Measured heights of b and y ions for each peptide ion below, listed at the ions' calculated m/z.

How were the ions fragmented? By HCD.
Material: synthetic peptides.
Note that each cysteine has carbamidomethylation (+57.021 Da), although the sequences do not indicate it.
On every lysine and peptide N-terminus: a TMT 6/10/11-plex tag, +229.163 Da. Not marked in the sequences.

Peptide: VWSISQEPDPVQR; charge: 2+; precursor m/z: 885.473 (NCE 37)
175.119 120 y1+
303.178 20 y2+
329.239 200 b1+
499.299 999 y4+
515.318 100 b2+
602.350 150 b3+
711.378 60 y6+
715.434 70 b4+
802.466 50 b5+
840.421 10 y7+
930.525 40 b6+
1055.512 40 y9+
1059.567 80 b7+
1168.596 20 y10+
1255.628 40 y11+
1271.647 80 b9+
1441.707 60 y12+

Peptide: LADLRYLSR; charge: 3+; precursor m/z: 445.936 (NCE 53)
175.119 999 y1+
262.151 300 y2+
343.254 729 b1+
347.703 40 y5++
375.235 280 y3+
399.755 60 b5++
404.245 120 y6++
414.291 360 b2+
529.318 609 b3+
538.298 330 y4+
642.402 30 b4+

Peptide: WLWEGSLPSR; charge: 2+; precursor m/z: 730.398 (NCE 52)
175.119 719 y1+
262.151 20 y2+
280.164 10 y5++
359.204 380 y3+
416.250 999 b1+
472.288 90 y4+
529.334 569 b2+
559.320 30 y5+
616.341 170 y6+
715.413 150 b3+
745.384 40 y7+
844.456 100 b4+
901.477 70 b5+
931.463 30 y8+
988.509 20 b6+
1044.547 20 y9+

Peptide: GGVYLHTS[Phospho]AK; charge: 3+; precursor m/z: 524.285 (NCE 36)
344.213 90 b2+
376.276 280 y1+
426.713 40 y5++
428.748 80 b6++
443.282 490 b3+
447.313 210 y2+
479.271 40 b7++
483.255 10 y6++
606.345 999 b4+
614.320 30 y8++
719.429 549 b5+
856.488 20 b6+

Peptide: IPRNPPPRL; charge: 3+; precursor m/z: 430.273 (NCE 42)
132.102 40 y1+
241.658 30 y4++
288.203 40 y2+
290.184 30 y5++
298.708 509 b3++
343.254 999 b1+
355.729 989 b4++
385.256 140 y3+
404.256 300 b5++
452.782 60 b6++
473.783 100 y8++
482.309 340 y4+
501.308 50 b7++
579.361 460 y5+
596.408 30 b3+
693.404 150 y6+
710.451 20 b4+

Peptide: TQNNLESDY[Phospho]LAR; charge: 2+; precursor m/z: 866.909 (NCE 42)
175.119 999 y1+
246.156 240 y2+
331.218 490 b1+
359.240 100 y3+
459.276 300 b2+
573.319 320 b3+
602.270 679 y4+
687.362 629 b4+
717.297 70 y5+
800.446 250 b5+
804.329 220 y6+
929.489 260 b6+
933.371 60 y7+
1016.521 70 b7+
1046.455 80 y8+
1131.548 350 b8+
1160.498 40 y9+

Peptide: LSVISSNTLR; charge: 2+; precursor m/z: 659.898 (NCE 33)
175.119 999 y1+
288.203 120 y2+
343.254 909 b1+
389.251 70 y3+
430.286 430 b2+
503.294 20 y4+
529.355 519 b3+
590.326 90 y5+
642.439 529 b4+
677.358 310 y6+
729.471 240 b5+
790.442 370 y7+
816.503 150 b6+
889.510 190 y8+
930.546 200 b7+
976.542 899 y9+
1031.593 260 b8+
1144.677 200 b9+

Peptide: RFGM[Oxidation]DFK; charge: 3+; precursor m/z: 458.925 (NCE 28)
193.639 78 b1++
262.176 111 y2++
267.173 33 b2++
295.684 44 b3++
319.689 33 y3++
369.202 67 b4++
376.276 710 y1+
386.271 22 b1+
393.207 44 y4++
426.715 999 b5++
500.250 44 b6++
523.344 788 y2+
533.340 22 b2+
638.371 178 y3+

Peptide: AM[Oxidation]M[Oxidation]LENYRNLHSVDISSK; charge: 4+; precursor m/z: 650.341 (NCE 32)
301.207 10 b1+
376.276 190 y1+
448.243 20 b2+
463.308 400 y2+
545.604 130 b11+++
549.972 20 y12+++
550.340 999 y3+
574.615 220 b12+++
595.278 40 b3+
607.638 40 b13+++
645.980 569 b14+++
663.424 310 y4+
683.675 40 b15+++
692.831 80 b9++
708.362 30 b4+
712.685 30 b16+++
749.373 330 b10++
778.451 529 y5+
817.903 110 b11++
824.454 10 y12++
837.405 20 b5+
861.419 50 b12++
877.519 120 y6+
881.476 20 y13++
910.953 20 b13++
964.551 90 y7+
968.466 90 b14++

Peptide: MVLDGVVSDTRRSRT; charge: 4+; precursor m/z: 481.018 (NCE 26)
120.066 50 y1+
225.805 20 y5+++
259.488 549 y6+++
260.154 50 y4++
326.841 20 y8+++
338.204 10 y5++
359.863 270 y9+++
361.211 110 b1+
363.199 20 y3+
388.728 100 y6++
392.886 110 y10+++
411.893 839 y11+++
446.241 50 y7++
450.236 320 y12+++
460.279 829 b2+
487.930 100 y13+++
489.757 490 y8++
539.292 999 y9++
573.363 230 b3+
588.826 80 y10++
617.337 270 y11++
674.850 290 y12++
688.390 210 b4+
731.392 10 y13++
745.412 400 b5+
780.926 10 y14++
844.480 130 b6+
1145.607 50 b9+

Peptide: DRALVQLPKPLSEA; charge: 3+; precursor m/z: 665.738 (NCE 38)
219.098 20 y2+
251.153 100 b2++
286.671 60 b3++
306.130 80 y3+
343.213 100 b4++
345.197 100 b1+
392.748 130 b5++
419.214 20 y4+
456.777 999 b6++
485.792 20 y7++
501.298 30 b2+
513.319 250 b7++
516.266 210 y5+
542.334 10 y8++
561.845 70 b8++
572.335 20 b3+
685.419 50 b4+
740.474 210 b9++
784.488 110 b5+
826.009 20 y13++
845.543 20 b11++
873.524 60 y6+
912.546 200 b6+
970.577 200 y7+
1025.630 100 b7+
1083.661 20 y8+
1122.683 20 b8+

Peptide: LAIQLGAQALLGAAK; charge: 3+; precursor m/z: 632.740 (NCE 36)
376.276 290 y1+
414.291 100 b2+
447.313 320 y2+
518.350 200 y3+
527.375 110 b3+
575.371 999 y4+
655.434 370 b4+
688.456 360 y5+
768.518 240 b5+
801.540 50 y6+
825.540 210 b6+
896.577 290 b7+
1024.635 110 b8+
1095.672 110 b9+